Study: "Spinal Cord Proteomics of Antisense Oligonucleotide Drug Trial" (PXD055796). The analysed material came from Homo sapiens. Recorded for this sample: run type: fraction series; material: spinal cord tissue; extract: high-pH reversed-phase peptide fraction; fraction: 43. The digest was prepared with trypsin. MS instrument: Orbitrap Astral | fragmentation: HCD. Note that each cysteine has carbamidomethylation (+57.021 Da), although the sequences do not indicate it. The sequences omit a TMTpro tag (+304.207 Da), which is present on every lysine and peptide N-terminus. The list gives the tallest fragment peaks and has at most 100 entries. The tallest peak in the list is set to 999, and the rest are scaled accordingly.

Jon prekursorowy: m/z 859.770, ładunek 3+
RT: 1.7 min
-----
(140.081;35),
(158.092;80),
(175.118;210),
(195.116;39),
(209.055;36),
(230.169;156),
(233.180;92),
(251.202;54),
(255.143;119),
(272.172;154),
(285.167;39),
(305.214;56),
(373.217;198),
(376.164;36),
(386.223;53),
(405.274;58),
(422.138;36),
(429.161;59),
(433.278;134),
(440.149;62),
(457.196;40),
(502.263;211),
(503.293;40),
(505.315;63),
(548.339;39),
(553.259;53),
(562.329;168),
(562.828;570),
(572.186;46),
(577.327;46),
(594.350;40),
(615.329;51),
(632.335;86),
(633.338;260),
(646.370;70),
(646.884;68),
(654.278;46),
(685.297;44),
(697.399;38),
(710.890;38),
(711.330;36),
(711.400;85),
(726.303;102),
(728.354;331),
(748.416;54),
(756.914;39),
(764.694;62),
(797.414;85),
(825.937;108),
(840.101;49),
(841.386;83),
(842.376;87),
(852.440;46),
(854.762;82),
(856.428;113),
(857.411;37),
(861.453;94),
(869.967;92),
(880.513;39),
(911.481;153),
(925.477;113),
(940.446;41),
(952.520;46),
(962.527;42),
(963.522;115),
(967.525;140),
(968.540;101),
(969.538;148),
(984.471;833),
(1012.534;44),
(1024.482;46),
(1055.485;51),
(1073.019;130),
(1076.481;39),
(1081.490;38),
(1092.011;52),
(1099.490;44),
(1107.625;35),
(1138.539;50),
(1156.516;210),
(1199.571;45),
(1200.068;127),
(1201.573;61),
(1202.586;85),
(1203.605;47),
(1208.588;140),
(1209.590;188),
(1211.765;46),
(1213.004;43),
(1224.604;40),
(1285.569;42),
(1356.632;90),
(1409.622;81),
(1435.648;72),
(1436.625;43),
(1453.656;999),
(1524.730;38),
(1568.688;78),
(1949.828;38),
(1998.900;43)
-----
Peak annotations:
y1: 175.118
y2: 272.172
y3: 373.217
y4: 502.263
y6: 728.354
y7: 856.428
y9: 984.471
y10: 1099.490
y11: 1156.516
y12: 1285.569
y14: 1453.656
y15: 1568.688
y18(2+): 1073.019
b1: 433.278
b3: 577.327
b4(2+): 505.315
b5(2+): 562.828
b7(2+): 646.884
b8(2+): 711.400
b10(2+): 797.414
b11(2+): 825.937
b12(2+): 861.453
b13(2+): 925.477
y1-NH3: 158.092
y2-NH3: 255.143
y6-NH3: 711.330
y10-H2O: 1081.490
y14-H2O: 1435.648
y14-NH3: 1436.625
b5-NH3: 1107.625
b12-H2O(2+): 852.440
a1: 405.274
internal-PEET: 457.196
internal-KD: 548.339
tag ion: 305.214
Interpretation: QGSKDPAEGDGAQPEETPR (0.99)
Modifications: only the fixed ones
Chemical formula: C95[13C]14H175N27[15N]4O40
Cleavages seen: 15 of 18
Organism: Homo sapiens